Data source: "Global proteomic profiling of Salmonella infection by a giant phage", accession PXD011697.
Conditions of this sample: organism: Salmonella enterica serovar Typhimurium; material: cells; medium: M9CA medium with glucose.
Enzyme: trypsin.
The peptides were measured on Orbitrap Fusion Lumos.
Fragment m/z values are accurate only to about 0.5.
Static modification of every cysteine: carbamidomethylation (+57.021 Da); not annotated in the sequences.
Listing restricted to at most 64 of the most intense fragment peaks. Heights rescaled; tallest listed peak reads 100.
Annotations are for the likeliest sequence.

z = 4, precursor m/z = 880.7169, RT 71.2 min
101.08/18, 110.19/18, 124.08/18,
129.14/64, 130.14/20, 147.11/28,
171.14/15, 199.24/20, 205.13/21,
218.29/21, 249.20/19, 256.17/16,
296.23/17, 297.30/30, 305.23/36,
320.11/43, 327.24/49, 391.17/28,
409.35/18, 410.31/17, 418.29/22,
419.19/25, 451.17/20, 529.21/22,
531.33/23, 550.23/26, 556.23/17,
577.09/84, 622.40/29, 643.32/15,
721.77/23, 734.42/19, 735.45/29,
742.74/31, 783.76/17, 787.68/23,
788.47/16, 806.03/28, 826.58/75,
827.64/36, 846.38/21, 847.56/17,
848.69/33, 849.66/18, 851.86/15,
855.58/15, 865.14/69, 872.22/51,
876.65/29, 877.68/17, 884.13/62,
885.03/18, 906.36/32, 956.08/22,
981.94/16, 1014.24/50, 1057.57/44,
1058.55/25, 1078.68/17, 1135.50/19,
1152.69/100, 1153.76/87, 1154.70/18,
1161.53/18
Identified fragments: 147.11: y1, 218.29: y2, 305.23: y3, 418.29: y4, 531.33: y5, 826.58: y8, 1152.69: y11, 577.09: y11^2, 906.36: y17^2, 787.68: y22^3, 205.13: b2, 320.11: b3, 419.19: b4, 846.38: b8, 806.03: b15^2, 855.58: b16^2, 884.13: b17^2, 1014.24: b19^2, 1135.50: b21^2, 129.14: y1-H2O, 391.17: a4, 827.64: y8+i, 1153.76: y11+i
Sequence: GM(ox)DVADKISQVPTHDVGPYQNVPTKPVVILSAK
Posterior probability: 99%
Modifications: oxidation on M2; Chemical formula: C156H255N41O49S; Theoretical neutral mass: 3518.8443 Da; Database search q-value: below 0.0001; Neutral mass: 3518.838 Da; Stretches of unproven order: G1-M2, A5-I8, S9-V11, P12-D15, P18-Y19, Q20-N21, P23-K25, P26-V28